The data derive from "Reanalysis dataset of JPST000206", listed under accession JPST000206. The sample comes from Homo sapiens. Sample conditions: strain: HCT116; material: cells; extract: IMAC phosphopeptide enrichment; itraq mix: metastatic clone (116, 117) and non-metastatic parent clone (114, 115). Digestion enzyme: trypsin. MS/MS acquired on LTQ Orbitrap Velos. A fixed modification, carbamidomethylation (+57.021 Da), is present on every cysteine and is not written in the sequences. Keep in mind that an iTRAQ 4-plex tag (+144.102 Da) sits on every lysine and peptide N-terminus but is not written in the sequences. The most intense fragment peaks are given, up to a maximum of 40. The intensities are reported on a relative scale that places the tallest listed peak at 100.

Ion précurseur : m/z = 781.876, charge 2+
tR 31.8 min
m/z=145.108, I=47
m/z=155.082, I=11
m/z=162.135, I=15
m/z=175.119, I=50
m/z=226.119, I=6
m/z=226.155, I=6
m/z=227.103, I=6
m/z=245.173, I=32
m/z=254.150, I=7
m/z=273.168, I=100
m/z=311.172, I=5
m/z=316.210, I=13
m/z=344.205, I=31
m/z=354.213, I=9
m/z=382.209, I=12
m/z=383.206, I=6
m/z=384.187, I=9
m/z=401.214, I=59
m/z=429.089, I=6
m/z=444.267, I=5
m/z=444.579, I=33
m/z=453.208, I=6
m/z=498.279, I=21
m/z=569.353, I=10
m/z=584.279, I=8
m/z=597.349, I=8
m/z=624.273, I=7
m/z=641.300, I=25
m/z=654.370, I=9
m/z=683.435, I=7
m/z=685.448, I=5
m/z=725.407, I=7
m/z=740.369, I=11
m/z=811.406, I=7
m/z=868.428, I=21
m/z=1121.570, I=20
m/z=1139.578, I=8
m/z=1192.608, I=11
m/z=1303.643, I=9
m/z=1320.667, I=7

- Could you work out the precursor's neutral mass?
  Applying (m/z − 1.00728) × 2 yields 1561.737 Da.

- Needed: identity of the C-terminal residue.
  R = arginine.

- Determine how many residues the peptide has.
  It contains 15 residues.

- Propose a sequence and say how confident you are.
  QAPGVGAVGGGS[+79.9663]PER
Probability correct: 0.99

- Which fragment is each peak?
  y1 175.119, y3 401.214, b1 273.168, b2 344.205, b4 498.279, b5 597.349, b6 654.370, b7 725.407, y3-18 383.206, y3-17 384.187, y6-98 584.279, y7-98 641.300, y8-98 740.369, y9-98 811.406, y10-98 868.428, y13-98 1121.570, y14-98 1192.608, a1 245.173, a2 316.210, a5 569.353, internal-PG 155.082, internal-APG 226.119, internal-PE 227.103, internal-PGV 254.150, internal-PGVG 311.172, internal-PGVGA 382.209, intact tag 145.108

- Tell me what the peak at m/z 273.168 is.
  Identity of m/z 273.168: b1 - the first residue (Q), charge 1+.

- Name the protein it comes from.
  OTU domain-containing protein 5 (OTUD5, Q96G74), residues 154 to 168.

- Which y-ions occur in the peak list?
  y1 and y3.